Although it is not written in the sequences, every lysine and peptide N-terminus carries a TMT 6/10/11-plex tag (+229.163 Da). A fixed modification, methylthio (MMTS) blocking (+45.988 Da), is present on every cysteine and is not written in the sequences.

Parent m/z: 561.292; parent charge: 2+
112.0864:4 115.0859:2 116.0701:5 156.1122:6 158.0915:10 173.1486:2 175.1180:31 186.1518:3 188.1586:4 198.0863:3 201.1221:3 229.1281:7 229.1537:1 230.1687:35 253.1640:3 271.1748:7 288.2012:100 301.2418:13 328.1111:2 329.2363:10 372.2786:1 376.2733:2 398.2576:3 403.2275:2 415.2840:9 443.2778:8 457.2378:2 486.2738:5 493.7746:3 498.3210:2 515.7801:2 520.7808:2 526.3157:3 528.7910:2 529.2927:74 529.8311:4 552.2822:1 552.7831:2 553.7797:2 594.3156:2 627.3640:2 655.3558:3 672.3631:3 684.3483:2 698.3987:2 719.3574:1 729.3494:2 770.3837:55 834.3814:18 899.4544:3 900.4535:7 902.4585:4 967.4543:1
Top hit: VNM[Oxidation]EDLR
Est. probability: 99%
Modifications: oxidation on M3
Elemental formula: C43[13C]4H81N12[15N]O16S
Monoisotopic mass: 1120.5749 Da
Backbone bonds with an ion: 5 of 6
Order taken from the database: M3-E4
Ions assigned: imm R-NH3 = 112.09; y(1)-NH3 = 158.09; y(1) = 175.12; intact tag = 230.17; y(2)-NH3 = 271.17; y(2) = 288.20; a(1) = 301.24; b(1) = 329.24; y(3) = 403.23; a(2) = 415.28; b(2) = 443.28; b(3)-CH4SO = 526.32; prec-CH4SO(2+) = 529.29; prec-H2O(2+) = 552.28; prec-NH3(2+) = 552.78; b(4)-CH4SO = 655.36; b(4) = 719.36; y(6)-CH4SO = 729.35; b(5)-CH4SO = 770.38; b(5) = 834.38

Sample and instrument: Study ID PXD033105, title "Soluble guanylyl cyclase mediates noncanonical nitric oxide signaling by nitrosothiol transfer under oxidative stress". Species listed for the study: Mus musculus and Rattus norvegicus. The proteins underwent trypsin digestion. MS/MS acquired on Q Exactive HF.